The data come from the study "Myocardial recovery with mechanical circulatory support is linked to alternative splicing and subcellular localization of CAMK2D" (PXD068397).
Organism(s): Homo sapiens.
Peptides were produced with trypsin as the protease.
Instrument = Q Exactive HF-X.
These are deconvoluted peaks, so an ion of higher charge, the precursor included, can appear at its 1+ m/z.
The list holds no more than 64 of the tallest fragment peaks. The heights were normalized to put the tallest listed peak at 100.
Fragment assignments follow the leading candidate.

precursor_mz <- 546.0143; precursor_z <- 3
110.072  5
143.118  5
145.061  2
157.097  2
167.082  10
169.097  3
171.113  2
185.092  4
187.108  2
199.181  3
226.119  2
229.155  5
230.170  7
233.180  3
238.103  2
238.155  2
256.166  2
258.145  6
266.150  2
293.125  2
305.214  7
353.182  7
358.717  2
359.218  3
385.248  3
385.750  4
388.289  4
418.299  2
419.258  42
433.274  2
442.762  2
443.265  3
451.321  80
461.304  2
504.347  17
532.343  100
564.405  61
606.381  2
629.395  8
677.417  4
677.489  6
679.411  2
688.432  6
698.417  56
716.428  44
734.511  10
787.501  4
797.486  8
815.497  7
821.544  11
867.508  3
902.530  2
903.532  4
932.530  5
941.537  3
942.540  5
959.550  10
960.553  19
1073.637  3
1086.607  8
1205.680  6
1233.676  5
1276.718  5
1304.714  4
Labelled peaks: y1 +K(+304.21) (451.32); y2 +L (564.41); y3 +L (677.49); y4 +G (734.51); y5 +S (821.54); b1 +(+304.21)-N (419.26); b2 +L (532.34); b3 +P (629.40); b4 +S (716.43); b5 +V (815.50); b6 +S (902.53); b7 +G (959.55); b4-18 (698.42); b5-18 (797.49); b7-18 (941.54); a2 (504.35); a4 (688.43); a5 (787.50); internal GL-28 (143.12); internal SG (145.06); internal PS-28 (157.10); internal PS-18 (167.08); internal SV-18 (169.10); internal GL (171.11); internal PS (185.09); internal SV (187.11); internal SGL (258.15); cleaved tag (305.21)
Top candidate: (+304.21)-NLPSVSGLLK(+304.21) (prob. 99%)
Modifications: a TMTpro tag on the N-terminus and a TMTpro tag on K10
Chemical formula: C62[13C]14H132N14[15N]4O20
Calculated mass: 1635.0216 Da
Error: -0.3 ppm
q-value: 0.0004
Source protein: Amine oxidase [flavin-containing] A (MAOA, P21397)
Position in protein: 494-503